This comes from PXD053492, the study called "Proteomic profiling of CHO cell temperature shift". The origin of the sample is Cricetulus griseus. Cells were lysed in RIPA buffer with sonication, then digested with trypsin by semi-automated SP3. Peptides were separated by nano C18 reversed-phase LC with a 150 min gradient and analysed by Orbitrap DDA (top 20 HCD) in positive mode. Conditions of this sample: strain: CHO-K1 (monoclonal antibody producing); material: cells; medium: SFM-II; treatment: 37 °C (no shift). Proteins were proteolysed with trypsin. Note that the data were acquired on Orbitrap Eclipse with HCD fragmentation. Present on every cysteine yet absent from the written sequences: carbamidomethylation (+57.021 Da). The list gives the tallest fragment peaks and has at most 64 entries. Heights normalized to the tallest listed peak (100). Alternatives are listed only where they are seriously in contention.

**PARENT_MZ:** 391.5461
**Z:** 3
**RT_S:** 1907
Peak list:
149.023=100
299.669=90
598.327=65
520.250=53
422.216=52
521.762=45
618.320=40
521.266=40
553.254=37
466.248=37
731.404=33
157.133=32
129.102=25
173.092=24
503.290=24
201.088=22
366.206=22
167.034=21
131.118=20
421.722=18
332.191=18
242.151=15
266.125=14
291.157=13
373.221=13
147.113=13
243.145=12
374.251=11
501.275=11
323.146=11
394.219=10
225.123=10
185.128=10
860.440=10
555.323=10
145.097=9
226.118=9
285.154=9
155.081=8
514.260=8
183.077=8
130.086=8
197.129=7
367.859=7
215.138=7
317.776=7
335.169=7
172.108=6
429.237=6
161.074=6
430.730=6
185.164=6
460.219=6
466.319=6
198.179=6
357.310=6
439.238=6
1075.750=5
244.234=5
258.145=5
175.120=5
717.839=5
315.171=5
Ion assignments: [(147.113, "y_1 +K"), (374.251, "y_3 +AR"), (503.290, "y_4 +E"), (618.320, "y_5 +D"), (731.404, "y_6 +L"), (366.206, "y_6^2"), (860.440, "y_7 +E"), (430.730, "y_7^2"), (466.248, "y_8^2 +A"), (242.151, "b_2 +LQ"), (555.323, "b_5 +AEL"), (129.102, "y_1-H2O"), (130.086, "y_1-NH3"), (243.145, "y_4-H2O^2"), (421.722, "y_7-H2O^2"), (422.216, "y_7-NH3^2"), (521.266, "y_9-H2O^2"), (521.762, "y_9-NH3^2"), (225.123, "b_2-NH3")]
Ranking:
- LQAELDEARK, 0.99
Formula: C49H85N15O18
Bonds covered: 7 of 9
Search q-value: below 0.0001
Precursor neutral mass: 1171.616 Da
Residues the ladder does not order: L1-Q2, A8-R9